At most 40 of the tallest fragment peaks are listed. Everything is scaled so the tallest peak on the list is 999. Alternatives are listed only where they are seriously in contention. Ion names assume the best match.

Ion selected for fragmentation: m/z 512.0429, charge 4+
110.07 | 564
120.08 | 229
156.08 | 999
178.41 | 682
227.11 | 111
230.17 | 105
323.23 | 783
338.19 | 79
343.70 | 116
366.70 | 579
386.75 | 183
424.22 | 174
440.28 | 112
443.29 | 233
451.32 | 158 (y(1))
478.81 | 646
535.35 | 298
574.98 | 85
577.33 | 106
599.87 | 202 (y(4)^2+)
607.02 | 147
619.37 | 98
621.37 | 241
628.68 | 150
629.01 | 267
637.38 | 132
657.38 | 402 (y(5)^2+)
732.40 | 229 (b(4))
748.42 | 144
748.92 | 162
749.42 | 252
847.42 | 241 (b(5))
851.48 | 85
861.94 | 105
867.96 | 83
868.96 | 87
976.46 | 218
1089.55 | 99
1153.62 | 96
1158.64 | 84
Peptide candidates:
1. (+304.21)-SNPEDWK(+304.21)EK(+304.21), 0.30
2. something else, 0.70
Precursor neutral mass: 2044.142 Da

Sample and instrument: Taxonomy: Homo sapiens. Conditions of this sample: strain: HCT116; material: cell lysate; extract: soluble fraction after 48-58 °C heat gradient; multiplexed treatments: water control, O-acetyl-ADP-ribose, ADP-ribose, nicotinamide, NAD, AMP (1 mM each). Cleavage enzyme: trypsin. Mass spectrometer Orbitrap Fusion Lumos, fragmentation HCD.